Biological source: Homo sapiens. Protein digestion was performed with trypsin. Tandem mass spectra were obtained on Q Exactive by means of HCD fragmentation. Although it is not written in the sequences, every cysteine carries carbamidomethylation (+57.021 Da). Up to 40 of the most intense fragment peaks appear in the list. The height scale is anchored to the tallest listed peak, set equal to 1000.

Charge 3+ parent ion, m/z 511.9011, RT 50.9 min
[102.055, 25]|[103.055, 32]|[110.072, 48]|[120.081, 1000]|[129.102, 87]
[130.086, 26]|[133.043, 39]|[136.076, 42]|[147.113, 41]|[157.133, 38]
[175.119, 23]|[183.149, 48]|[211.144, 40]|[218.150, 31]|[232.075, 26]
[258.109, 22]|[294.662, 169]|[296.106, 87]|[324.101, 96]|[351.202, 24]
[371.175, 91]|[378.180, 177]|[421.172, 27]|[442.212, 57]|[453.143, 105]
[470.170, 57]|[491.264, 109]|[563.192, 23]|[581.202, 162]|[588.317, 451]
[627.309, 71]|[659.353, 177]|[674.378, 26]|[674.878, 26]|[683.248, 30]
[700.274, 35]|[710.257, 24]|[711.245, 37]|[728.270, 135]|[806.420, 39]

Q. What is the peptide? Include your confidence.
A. CYEQFFAPLCAK
Certainty: very high
Other contenders: none in contention

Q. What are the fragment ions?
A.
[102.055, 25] immonium E|[103.055, 32] none|[110.072, 48] none|[120.081, 1000] immonium F|[129.102, 87] y1-H2O
[130.086, 26] y1-NH3|[133.043, 39] a1|[136.076, 42] immonium Y|[147.113, 41] y1|[157.133, 38] none
[175.119, 23] none|[183.149, 48] int. PL-CO|[211.144, 40] int. PL|[218.150, 31] y2|[232.075, 26] int. CA
[258.109, 22] int. EQ|[294.662, 169] y5²⁺|[296.106, 87] a2|[324.101, 96] b2|[351.202, 24] none
[371.175, 91] int. PLC|[378.180, 177] y3|[421.172, 27] int. YEQ|[442.212, 57] int. APLC|[453.143, 105] b3
[470.170, 57] none|[491.264, 109] y4|[563.192, 23] b4-H2O|[581.202, 162] b4|[588.317, 451] y5
[627.309, 71] none|[659.353, 177] y6|[674.378, 26] none|[674.878, 26] none|[683.248, 30] none
[700.274, 35] a5|[710.257, 24] b5-H2O|[711.245, 37] b5-NH3|[728.270, 135] b5|[806.420, 39] y7

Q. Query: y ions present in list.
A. y1, y2, y3, y4, y5, y6 and y7.

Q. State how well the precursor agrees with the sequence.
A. With a calculated m/z of 511.9003, the error comes to +1.5 ppm.